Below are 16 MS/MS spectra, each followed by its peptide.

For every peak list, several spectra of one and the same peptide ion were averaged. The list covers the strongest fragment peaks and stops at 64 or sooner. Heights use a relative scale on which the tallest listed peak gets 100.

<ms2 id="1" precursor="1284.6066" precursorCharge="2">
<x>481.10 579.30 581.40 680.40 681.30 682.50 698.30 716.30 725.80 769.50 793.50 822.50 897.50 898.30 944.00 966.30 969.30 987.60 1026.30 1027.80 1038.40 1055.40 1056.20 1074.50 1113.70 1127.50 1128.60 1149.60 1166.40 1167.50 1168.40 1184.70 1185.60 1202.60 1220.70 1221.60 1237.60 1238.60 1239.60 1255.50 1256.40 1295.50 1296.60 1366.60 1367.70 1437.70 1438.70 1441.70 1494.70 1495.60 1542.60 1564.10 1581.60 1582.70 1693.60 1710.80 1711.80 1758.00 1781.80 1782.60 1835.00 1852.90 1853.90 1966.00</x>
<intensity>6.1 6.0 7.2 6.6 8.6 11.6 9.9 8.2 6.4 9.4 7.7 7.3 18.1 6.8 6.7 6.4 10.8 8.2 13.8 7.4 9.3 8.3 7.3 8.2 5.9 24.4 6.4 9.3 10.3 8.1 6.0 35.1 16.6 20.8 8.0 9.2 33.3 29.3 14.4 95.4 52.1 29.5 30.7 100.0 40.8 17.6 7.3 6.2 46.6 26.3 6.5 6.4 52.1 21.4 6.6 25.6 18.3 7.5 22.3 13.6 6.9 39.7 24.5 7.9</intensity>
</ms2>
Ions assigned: y5+ (581.40); y6+ (682.50); b8-H2O+ (698.30); b8+ (716.30); b9-H2O+ (769.50); y7-NH3+ (793.50); y8+ (897.50); b11+ (987.60); b12+ (1074.50); y10+ (1127.50); y10+ isotope (1128.60); b14+ (1202.60); y25++ (1220.70); b15-H2O+ (1255.50); b15-H2O+ isotope (1256.40); y12+ (1295.50); y13+ (1366.60); y13+ isotope (1367.70); y14+ (1437.70); y14+ isotope (1438.70); b17+ (1441.70); y15+ (1494.70); y15+ isotope (1495.60); b18+ (1542.60); y16+ (1581.60); y16+ isotope (1582.70); y17-NH3+ (1693.60); y17+ (1710.80); y17+ isotope (1711.80); y18+ (1781.80); y19+ (1852.90); y19+ isotope (1853.90); y20+ (1966.00)
Interpretation: AGTTNASIAAESGAAPATESQTAESFK
ID confidence: confident, 99%
PTMs: none
Formula: C106H170N30O44
Theoretical neutral mass: 2567.1987 Da
Bond coverage: 15 of 26

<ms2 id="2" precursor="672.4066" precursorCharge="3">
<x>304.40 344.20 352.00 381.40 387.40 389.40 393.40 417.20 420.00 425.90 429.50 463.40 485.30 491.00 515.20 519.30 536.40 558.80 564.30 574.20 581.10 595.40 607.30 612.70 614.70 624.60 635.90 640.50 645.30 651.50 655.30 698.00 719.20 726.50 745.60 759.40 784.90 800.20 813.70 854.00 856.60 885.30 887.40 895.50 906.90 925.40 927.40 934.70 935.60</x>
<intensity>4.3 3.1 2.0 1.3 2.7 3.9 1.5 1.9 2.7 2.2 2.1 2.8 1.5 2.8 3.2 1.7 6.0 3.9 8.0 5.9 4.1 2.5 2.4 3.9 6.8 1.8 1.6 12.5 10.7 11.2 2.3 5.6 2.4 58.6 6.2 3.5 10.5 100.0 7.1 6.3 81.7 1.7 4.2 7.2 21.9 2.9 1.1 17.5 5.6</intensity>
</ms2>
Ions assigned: b3+ (304.40); y5+ (612.70); y11++ (640.50); y13++ (726.50); y14++ (800.20); y15++ (856.60); y17++ (934.70)
Interpretation: FGVLFGDISLLLQVRPIK
ID confidence: probable, 90%
PTMs: none
Formula: C97H159N23O23
Theoretical neutral mass: 2014.1979 Da
Bond coverage: 6 of 17

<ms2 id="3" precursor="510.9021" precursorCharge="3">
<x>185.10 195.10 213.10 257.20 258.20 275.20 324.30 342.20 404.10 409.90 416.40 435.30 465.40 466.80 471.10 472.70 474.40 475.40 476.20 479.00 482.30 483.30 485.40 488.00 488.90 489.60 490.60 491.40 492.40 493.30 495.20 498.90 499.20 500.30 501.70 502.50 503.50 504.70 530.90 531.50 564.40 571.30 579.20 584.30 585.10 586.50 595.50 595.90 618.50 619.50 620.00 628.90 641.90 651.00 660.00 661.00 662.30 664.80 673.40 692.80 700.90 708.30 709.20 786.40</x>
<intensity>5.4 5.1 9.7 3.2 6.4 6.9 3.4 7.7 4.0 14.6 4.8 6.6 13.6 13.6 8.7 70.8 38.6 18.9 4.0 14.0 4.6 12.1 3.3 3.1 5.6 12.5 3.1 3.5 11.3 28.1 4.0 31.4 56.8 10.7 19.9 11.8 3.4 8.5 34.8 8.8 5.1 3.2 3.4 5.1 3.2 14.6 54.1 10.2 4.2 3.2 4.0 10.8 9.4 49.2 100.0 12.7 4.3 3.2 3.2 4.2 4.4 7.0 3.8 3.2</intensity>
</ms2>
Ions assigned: a2+ (185.10); b2-H2O+ (195.10); b2+ (213.10); y2-H2O+ (257.20); y2+ (275.20); b3+ (342.20); y3+ (404.10); y6++ (409.90); b7++ (435.30); y7-H2O++ (465.40); b4+ (471.10); y11+++ (472.70); y7++ (474.40); y8++ (530.90); b9++ (564.40); b5+ (584.30); y9-H2O++ (586.50); y9++ (595.50); b10++ (628.90); y10++ (660.00); y5+ (662.30); b11++ (692.80); y11++ (708.30)
Interpretation: DPEEIEREEEQK
ID confidence: confident, 99%
PTMs: none
Formula: C62H99N17O28
Theoretical neutral mass: 1529.6845 Da
Bond coverage: 10 of 11

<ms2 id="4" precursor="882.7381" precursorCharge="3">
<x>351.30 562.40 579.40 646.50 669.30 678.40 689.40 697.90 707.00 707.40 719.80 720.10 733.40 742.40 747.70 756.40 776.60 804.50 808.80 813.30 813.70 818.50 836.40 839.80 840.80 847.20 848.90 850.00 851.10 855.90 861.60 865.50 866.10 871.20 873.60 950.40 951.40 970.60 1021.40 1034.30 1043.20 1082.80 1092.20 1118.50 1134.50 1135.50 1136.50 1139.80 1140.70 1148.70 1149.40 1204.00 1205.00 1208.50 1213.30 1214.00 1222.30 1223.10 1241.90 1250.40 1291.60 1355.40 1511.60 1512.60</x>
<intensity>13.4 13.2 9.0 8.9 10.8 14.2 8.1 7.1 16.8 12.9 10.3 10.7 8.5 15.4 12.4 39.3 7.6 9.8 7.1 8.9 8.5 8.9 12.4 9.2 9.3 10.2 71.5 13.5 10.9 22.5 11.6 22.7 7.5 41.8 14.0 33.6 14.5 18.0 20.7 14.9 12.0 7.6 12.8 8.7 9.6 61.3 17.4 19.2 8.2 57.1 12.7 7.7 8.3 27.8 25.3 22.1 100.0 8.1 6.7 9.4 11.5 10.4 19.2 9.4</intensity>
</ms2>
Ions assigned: y3+ (351.30); y5+ (579.40); y12++ (646.50); b12-H2O++ (669.30); b12++ (678.40); b13-H2O++ (697.90); b13++ (707.00); y6+ (707.40); y13++ (720.10); b14++ (756.40); y14++ (776.60); b15-H2O++ or b7+ (804.50); b15++ (813.30); y7+ (836.40); b16++ or y16++ (848.90); y8+ (950.40); b18++ (970.60); y9+ (1021.40); y19++ (1043.20); b20-H2O++ (1082.80); b20++ (1092.20); y10-NH3+ (1118.50); y10+ (1135.50); y10+ isotope (1136.50); b21++ (1148.70); b11+ (1208.50); b22++ (1222.30); b23++ or y23++ (1250.40); y12+ (1291.60); b12+ (1355.40); b14+ (1511.60); b14+ isotope (1512.60)
Interpretation: FGPM(ox)INQM(ox)GSIM(ox)GVNANEQDLFGK
ID confidence: confident, 99%
PTMs: oxidation on M4, oxidation on M8 and oxidation on M12
Formula: C112H176N30O38S3
Theoretical neutral mass: 2645.1924 Da
Bond coverage: 14 of 23

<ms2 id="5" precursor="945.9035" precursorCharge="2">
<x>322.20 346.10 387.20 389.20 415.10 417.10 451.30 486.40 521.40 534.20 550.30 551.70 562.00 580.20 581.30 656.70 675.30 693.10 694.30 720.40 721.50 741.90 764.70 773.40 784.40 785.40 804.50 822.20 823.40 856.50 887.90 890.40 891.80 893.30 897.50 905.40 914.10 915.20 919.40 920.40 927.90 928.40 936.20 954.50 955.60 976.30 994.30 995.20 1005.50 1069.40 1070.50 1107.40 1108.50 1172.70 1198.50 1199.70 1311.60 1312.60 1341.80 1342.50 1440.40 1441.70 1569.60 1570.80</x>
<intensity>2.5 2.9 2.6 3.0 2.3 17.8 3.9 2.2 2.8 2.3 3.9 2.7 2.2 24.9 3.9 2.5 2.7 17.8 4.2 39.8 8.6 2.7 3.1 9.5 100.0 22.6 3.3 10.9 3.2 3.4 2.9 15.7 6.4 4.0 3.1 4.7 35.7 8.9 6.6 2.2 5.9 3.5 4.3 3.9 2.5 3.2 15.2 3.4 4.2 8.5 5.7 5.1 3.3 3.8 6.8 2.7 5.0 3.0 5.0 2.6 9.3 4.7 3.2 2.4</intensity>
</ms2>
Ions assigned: y2+ (322.20); b3+ (346.10); a4+ (389.20); b4+ (417.10); y3+ (451.30); y4+ (550.30); b5-H2O+ (562.00); b5+ (580.20); b5+ isotope (581.30); b6-H2O+ (675.30); b6+ (693.10); y13++ (773.40); y6+ (784.40); y6+ isotope (785.40); b7+ (822.20); y7+ (897.50); b8-H2O+ (919.40); b8-H2O+ isotope (920.40); y8+ (954.50); y8+ isotope (955.60); b9-H2O+ (976.30); b9+ (994.30); b9+ isotope (995.20); y9+ (1069.40); y9+ isotope (1070.50); b10+ (1107.40); b10+ isotope (1108.50); y10+ (1198.50); y10+ isotope (1199.70); y11+ (1311.60); y11+ isotope (1312.60); b13+ (1440.40); b14+ (1569.60)
Interpretation: C(pyrocam)SDAYLEDGIPHVEM(ox)R
ID confidence: confident, 99%
PTMs: cyclised carbamidomethylation on C1 and oxidation on M15
Theoretical neutral mass: 1889.7924 Da
Bond coverage: 11 of 15

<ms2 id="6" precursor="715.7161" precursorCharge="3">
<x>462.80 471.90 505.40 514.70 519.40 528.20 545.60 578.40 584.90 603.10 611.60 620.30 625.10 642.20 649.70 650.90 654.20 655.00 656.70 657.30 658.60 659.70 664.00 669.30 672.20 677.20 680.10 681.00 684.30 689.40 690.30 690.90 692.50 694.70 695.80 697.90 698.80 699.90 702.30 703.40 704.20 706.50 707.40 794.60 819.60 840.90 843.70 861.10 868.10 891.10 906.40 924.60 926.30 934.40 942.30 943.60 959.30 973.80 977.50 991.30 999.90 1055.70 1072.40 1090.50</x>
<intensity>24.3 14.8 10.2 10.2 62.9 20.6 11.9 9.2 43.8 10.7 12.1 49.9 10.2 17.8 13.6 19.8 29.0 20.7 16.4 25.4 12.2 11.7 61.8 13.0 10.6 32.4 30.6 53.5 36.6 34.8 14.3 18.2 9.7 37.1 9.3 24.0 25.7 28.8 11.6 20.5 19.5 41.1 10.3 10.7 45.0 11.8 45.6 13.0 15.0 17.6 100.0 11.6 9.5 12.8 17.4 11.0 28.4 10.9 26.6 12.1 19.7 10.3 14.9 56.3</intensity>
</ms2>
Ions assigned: b9++ (471.90); b10-H2O++ (519.40); b10++ (528.20); b11++ (584.90); b12++ (620.30); b6+ (642.20); b13++ (664.00); y7+ (819.60); b16++ (843.70); y8+ (906.40); b9+ (942.30); b18++ (943.60); y9+ (977.50); b19++ (999.90); y10+ (1090.50)
Interpretation: HGYANVAQTIIASPVYEALK
ID confidence: confident, 99%
PTMs: none
Formula: C98H153N25O29
Theoretical neutral mass: 2144.1266 Da
Bond coverage: 9 of 19

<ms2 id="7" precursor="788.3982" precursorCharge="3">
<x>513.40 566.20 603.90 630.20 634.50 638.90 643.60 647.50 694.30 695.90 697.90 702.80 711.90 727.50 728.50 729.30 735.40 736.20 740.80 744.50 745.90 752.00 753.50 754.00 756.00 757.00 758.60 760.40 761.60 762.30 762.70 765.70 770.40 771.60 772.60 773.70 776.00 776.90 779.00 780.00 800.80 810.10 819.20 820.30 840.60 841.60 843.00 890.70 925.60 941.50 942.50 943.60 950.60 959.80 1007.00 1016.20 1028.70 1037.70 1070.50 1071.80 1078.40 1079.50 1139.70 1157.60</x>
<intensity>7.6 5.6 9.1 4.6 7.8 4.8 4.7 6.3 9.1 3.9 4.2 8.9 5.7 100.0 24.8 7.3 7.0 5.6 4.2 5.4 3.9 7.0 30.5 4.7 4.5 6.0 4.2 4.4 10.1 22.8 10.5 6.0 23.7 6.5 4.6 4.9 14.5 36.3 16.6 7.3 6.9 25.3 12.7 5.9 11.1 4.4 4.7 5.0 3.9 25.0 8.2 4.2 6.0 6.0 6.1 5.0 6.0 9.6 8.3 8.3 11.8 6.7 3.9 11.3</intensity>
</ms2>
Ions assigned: b4+ (566.20); b10++ (603.90); y6+ (630.20); b5+ (694.30); b12-H2O++ (702.80); b12++ (711.90); y7+ (727.50); y7+ isotope (728.50); b13-H2O++ (753.50); b13++ (762.30); b14-H2O++ (810.10); b14++ (819.20); y8+ (840.60); y8+ isotope (841.60); y9+ (941.50); y9+ isotope (942.50); y19++ (1037.70); y10+ (1070.50); b9+ (1078.40); b9+ isotope (1079.50); y11+ (1157.60)
Interpretation: C(cam)EFEKPTSVQSETIPLALEGK
ID confidence: confident, 99%
PTMs: carbamidomethylation on C1
Formula: C103H167N25O36S
Theoretical neutral mass: 2362.1726 Da
Bond coverage: 10 of 20

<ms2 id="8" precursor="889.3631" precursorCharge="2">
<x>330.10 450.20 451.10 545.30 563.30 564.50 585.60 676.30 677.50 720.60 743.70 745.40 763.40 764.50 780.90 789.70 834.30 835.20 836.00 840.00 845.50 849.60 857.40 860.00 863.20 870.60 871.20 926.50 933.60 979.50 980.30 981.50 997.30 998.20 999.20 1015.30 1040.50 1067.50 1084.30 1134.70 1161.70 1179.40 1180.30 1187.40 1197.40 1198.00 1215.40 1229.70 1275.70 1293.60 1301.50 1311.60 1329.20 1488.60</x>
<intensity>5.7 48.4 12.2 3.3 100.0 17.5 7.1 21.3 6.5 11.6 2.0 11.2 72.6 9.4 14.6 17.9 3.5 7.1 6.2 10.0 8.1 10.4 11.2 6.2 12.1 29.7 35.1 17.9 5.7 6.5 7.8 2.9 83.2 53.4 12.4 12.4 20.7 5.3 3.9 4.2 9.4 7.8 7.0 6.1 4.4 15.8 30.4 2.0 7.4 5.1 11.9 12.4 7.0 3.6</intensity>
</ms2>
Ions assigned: b3-H2O+ (330.10); y3+ (450.20); y3+ isotope (451.10); y4-H2O+ (545.30); y4+ (563.30); y5+ (676.30); y6-H2O+ (745.40); y6+ (763.40); y6+ isotope (764.50); y12++ (789.70); b7-H2O+ (834.30); b7-NH3+ (835.20); y7+ (926.50); b8-H2O+ (997.30); b8-H2O+ isotope (998.20); b8+ (1015.30); y8+ (1040.50); b9-H2O+ (1084.30); b10-H2O+ (1197.40); b10+ (1215.40); y10+ (1301.50); b11-NH3+ (1311.60); b12+ (1488.60)
Interpretation: EAM(ox)ENM(ox)NYSILC(cam)DR
ID confidence: confident, 99%
PTMs: oxidation on M3, oxidation on M6 and carbamidomethylation on C12
Formula: C70H112N20O28S3
Theoretical neutral mass: 1776.7117 Da
Bond coverage: 9 of 13

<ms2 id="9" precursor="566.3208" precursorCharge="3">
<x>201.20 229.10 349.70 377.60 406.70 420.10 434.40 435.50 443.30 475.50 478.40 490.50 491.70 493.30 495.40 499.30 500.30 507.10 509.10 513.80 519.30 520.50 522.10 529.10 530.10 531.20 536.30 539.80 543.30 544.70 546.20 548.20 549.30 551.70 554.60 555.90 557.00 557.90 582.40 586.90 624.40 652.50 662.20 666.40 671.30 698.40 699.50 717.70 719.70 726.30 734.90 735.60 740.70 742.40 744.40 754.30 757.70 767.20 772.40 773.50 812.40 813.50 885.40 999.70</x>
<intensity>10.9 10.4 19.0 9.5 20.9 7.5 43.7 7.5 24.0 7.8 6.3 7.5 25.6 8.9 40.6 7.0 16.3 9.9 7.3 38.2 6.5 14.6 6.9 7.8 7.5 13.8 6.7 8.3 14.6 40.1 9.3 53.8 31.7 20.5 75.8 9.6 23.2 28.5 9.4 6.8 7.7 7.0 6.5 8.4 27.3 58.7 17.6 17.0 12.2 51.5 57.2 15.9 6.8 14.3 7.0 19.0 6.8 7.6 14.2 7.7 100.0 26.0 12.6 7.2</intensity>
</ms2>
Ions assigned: a2+ (201.20); b2+ (229.10); y6++ (349.70); y7++ (406.70); b8-H2O++ (434.40); b8++ (443.30); b9++ (500.30); y9++ (513.80); b10-H2O++ (539.80); b5+ (543.30); b6+ (671.30); y6+ (698.40); y6+ isotope (699.50); b13++ (719.70); y13++ (734.90); b7-H2O+ (754.30); b7+ (772.40); b7+ isotope (773.50); y7+ (812.40); y7+ isotope (813.50); b8+ (885.40)
Interpretation: DINSLQTLNPDLILK
ID confidence: probable, 90%
PTMs: none
Formula: C75H129N19O25
Theoretical neutral mass: 1695.9407 Da
Bond coverage: 7 of 14

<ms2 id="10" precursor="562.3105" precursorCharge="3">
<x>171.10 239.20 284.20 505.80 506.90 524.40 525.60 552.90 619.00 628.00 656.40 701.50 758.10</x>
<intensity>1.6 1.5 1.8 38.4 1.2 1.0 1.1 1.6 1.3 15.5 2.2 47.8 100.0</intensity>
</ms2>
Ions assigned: b2+ (171.10); b3+ (284.20); y12+++ (505.80); y10++ (628.00); b6-H2O+ (656.40); y11++ (701.50); y12++ (758.10)
Interpretation: AVIFENPQYVHVLR
ID confidence: probable, 90%
PTMs: none
Formula: C79H121N21O20
Theoretical neutral mass: 1683.9097 Da
Bond coverage: 3 of 13

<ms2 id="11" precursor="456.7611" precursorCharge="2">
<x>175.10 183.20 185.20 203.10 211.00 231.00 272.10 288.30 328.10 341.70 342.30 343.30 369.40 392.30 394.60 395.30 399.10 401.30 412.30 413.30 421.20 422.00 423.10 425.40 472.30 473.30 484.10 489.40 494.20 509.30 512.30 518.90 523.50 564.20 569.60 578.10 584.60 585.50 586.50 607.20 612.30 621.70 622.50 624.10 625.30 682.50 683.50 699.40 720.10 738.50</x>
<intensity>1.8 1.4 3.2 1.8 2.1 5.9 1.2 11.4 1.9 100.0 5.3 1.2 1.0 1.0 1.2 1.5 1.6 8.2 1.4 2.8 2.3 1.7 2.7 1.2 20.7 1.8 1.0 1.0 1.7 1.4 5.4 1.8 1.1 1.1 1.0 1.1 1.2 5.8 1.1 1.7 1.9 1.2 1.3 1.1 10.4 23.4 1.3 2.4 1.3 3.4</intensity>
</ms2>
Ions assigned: b2+ (231.00); y2+ (288.30); y6++ (341.70); y3+ (401.30); a4+ (413.30); b4-H2O+ (423.10); y4+ (472.30); y4+ isotope (473.30); b5+ (512.30); y5+ (585.50); y5+ isotope (586.50); b6+ (625.30); y6+ (682.50); y6+ isotope (683.50); b7+ (738.50)
Interpretation: DDPIALLR
ID confidence: confident, 99%
PTMs: none
Formula: C40H69N11O13
Theoretical neutral mass: 911.5076 Da
Bond coverage: 6 of 7

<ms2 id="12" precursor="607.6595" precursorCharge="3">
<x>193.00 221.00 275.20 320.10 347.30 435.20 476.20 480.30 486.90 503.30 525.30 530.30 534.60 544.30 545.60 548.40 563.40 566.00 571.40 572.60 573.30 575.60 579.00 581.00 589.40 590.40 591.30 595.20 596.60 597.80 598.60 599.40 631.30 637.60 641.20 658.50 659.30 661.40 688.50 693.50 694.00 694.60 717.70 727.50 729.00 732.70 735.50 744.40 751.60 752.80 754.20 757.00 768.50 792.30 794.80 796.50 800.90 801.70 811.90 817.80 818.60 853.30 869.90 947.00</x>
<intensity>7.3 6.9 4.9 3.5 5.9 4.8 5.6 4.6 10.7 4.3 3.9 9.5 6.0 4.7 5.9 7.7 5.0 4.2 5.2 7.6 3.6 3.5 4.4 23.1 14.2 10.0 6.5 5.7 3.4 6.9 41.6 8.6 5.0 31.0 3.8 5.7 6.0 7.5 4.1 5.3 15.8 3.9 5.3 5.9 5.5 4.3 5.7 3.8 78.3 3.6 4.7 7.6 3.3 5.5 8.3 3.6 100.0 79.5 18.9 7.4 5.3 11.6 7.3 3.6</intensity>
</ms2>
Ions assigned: b2+ (221.00); b3+ (320.10); b4+ (435.20); y9++ (486.90); y10++ or b5-H2O+ (530.30); b5+ (548.40); y11++ (581.00); y12++ (637.60); y6+ (658.50); b6+ (661.40); b13++ (688.50); y13++ (694.00); y14++ (751.60); y7-H2O+ (768.50); b15++ (794.80); y15++ (800.90)
Interpretation: GYVDLITSDAKPDIVSK
ID confidence: confident, 99%
PTMs: none
Formula: C81H133N19O28
Theoretical neutral mass: 1819.9567 Da
Bond coverage: 9 of 16

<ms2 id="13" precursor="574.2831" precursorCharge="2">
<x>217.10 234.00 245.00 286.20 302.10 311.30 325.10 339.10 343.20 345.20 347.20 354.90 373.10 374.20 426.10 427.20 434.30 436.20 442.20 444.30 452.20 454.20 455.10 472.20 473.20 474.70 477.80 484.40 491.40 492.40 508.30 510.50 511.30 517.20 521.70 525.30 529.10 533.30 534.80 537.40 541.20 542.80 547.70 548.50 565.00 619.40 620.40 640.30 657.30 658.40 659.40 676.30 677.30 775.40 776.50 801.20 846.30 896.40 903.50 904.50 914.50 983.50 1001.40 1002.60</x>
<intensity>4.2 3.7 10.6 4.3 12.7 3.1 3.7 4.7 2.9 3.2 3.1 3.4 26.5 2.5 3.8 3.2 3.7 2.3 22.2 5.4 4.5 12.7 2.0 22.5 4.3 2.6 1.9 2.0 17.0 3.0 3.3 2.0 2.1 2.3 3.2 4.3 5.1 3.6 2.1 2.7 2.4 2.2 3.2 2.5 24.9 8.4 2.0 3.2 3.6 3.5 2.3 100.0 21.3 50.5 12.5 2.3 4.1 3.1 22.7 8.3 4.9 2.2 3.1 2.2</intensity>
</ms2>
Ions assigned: y2+ (234.00); b2+ (245.00); b3+ (302.10); a4+ (345.20); y3+ (347.20); b4+ (373.10); b4+ isotope (374.20); y4+ (434.30); b5-H2O+ (454.20); b5-H2O+ isotope (455.10); b5+ (472.20); y5+ (491.40); y5+ isotope (492.40); b6-H2O+ (511.30); b6+ (529.10); p-H2O++ (565.00); y6+ (619.40); y6+ isotope (620.40); b7-NH3+ (640.30); b7+ (657.30); y7+ (676.30); y7+ isotope (677.30); y8+ (775.40); y8+ isotope (776.50); b9+ (801.20); b10-H2O+ (896.40); y10+ (903.50); y10+ isotope (904.50); b10+ (914.50); b11-H2O+ (983.50); b11+ (1001.40); b11+ isotope (1002.60)
Interpretation: DEGAVGQGSLSK
ID confidence: confident, 99%
PTMs: none
Formula: C46H78N14O20
Theoretical neutral mass: 1146.5517 Da
Bond coverage: 10 of 11

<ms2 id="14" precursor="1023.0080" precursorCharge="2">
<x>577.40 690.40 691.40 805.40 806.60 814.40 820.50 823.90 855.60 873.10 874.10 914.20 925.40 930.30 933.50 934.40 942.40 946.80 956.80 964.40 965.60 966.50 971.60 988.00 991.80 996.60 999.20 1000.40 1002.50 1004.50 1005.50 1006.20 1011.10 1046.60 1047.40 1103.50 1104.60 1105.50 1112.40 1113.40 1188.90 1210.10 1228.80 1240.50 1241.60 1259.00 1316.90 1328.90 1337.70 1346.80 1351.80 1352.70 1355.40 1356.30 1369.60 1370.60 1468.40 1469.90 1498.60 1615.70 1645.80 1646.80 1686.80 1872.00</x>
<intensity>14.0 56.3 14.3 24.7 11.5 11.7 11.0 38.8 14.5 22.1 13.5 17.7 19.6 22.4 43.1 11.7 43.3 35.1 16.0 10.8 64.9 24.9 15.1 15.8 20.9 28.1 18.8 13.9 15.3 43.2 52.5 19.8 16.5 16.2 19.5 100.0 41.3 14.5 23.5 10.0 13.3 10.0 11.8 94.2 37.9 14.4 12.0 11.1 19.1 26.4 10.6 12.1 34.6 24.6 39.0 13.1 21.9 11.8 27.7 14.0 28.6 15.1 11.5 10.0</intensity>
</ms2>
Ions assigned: y5+ (577.40); y6+ (690.40); y6+ isotope (691.40); y7+ or b7+ (805.40); y14++ (823.90); y15++ (873.10); a8+ (914.20); b8-NH3+ (925.40); y8+ (933.50); y8+ isotope (934.40); b8+ (942.40); y17++ (965.60); b9+ (999.20); y9+ (1046.60); y10+ (1103.50); y10+ isotope (1104.60); b10+ (1112.40); b10+ isotope (1113.40); y11+ or b11+ (1240.50); y12-NH3+ (1352.70); b12+ (1355.40); b12+ isotope (1356.30); y12+ (1369.60); y12+ isotope (1370.60); b13+ (1468.40); y13+ (1498.60); b14+ (1615.70); y14+ (1645.80); y14+ isotope (1646.80); b15+ (1686.80)
Interpretation: DANVFEEHGIQDIFAALR
ID confidence: confident, 99%
PTMs: none
Formula: C91H137N25O29
Theoretical neutral mass: 2044.0014 Da
Bond coverage: 12 of 17

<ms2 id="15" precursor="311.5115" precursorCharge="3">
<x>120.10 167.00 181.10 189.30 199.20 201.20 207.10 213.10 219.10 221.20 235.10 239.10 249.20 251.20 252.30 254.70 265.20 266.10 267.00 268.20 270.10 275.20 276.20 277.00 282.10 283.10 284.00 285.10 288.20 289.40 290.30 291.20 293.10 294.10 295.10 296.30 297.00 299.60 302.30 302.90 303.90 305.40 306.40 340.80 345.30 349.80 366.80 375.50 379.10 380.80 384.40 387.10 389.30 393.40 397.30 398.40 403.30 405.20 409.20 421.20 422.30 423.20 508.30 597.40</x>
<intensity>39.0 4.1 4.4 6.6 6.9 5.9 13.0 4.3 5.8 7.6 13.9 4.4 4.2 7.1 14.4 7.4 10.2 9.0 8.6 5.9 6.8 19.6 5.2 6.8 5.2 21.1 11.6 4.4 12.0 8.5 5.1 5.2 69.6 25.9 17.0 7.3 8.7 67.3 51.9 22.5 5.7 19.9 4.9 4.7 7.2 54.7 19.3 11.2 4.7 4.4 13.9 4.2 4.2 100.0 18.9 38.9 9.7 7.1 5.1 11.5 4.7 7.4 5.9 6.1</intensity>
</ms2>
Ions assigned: F immonium (120.10); a2+ (207.10); b2+ (235.10); y5++ (299.60); y6++ (349.80); y7++ (393.40); y3+ (397.30); b4+ (423.20); y5+ (597.40)
Interpretation: FSTSILHK
ID confidence: confident, 99%
PTMs: none
Formula: C43H69N11O12
Theoretical neutral mass: 931.5127 Da
Bond coverage: 5 of 7

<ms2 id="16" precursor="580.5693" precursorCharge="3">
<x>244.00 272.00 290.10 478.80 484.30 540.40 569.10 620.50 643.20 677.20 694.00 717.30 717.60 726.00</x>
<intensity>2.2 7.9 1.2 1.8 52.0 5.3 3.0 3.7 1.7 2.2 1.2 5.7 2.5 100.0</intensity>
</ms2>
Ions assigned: b2-H2O+ (272.00); b2+ (290.10); y13+++ (484.30); y10++ (540.40); y11++ (620.50); y12++ (677.20); y13++ (726.00)
Interpretation: EC(cam)PNC(cam)GASTFM(ox)ANHK
ID confidence: probable, 90%
PTMs: carbamidomethylation on C2, carbamidomethylation on C5 and oxidation on M11
Formula: C69H106N22O25S3
Theoretical neutral mass: 1738.6862 Da
Bond coverage: 4 of 14

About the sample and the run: Material from Schizosaccharomyces pombe was analysed. Fragmented by CID. MS2 resolution: low (0.5 m/z tolerance).